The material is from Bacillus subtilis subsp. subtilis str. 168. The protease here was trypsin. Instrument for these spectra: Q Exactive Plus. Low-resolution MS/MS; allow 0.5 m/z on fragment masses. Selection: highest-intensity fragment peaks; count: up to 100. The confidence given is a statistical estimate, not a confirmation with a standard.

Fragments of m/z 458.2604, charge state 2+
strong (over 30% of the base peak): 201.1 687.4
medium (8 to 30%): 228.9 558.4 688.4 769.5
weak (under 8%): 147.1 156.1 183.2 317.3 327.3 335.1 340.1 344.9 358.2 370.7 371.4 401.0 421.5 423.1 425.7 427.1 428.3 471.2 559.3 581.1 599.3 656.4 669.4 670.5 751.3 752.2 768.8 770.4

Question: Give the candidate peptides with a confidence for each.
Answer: DIELQGIK (prob. 0.99)

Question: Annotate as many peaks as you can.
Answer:
y1	147.1
y3	317.3
y5	558.4
y6	687.4
b2	228.9
b3	358.2
b4	471.2
b7	769.5
y4-NH3	428.3
y6-H2O	669.4
b7-H2O	751.3
a2	201.1
y5 iso1	559.3
y6 iso1	688.4
b7-H2O iso1	752.2
b7 iso1	770.4

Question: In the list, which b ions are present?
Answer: b2, b3, b4 and b7.

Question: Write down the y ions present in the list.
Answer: y1, y3, y5 and y6.